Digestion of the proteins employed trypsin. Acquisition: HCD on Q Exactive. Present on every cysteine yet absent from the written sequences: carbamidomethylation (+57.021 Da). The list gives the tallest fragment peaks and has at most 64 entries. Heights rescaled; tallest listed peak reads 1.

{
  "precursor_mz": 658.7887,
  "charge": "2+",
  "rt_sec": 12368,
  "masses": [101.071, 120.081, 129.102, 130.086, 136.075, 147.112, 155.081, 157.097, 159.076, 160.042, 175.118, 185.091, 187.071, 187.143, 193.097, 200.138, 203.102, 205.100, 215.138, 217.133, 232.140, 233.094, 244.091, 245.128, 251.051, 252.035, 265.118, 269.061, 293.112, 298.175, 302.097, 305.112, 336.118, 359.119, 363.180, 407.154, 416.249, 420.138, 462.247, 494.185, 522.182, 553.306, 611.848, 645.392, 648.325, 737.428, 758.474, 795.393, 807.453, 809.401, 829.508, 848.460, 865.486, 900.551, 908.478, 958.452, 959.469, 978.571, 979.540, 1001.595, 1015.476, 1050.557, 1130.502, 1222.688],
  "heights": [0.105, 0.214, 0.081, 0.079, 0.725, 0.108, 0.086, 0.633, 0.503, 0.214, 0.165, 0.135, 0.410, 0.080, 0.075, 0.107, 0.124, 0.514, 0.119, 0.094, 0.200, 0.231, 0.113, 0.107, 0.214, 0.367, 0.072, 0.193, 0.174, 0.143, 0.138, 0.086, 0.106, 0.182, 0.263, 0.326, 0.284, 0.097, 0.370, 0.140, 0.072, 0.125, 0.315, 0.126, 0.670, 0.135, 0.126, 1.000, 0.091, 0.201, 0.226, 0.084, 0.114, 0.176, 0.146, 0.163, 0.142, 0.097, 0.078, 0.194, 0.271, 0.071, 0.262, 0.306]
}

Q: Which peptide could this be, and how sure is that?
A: {"DADGYFWVMGR": 0.99}

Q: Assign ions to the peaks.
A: 175.118 y1+ | 232.140 y2+ | 363.180 y3+ | 462.247 y4+ | 648.325 y5+ | 795.393 y6+ | 958.452 y7+ | 1015.476 y8+ | 1130.502 y9+ | 187.071 b2+ | 302.097 b3+ | 359.119 b4+ | 522.182 b5+ | 159.076 a2+ | 494.185 a5+ | 244.091 int ADG | 336.118 int DGY | 407.154 int ADGY | 120.081 imm. F | 136.075 imm. Y
Probably mixed in: TTLTAAITNVLAK (2+), giving 147.112 y1+ | 203.102 b2+ | 645.392 y6+ | 758.474 y7+ | 829.508 y8+ | 900.551 y9+ | 1001.595 y10+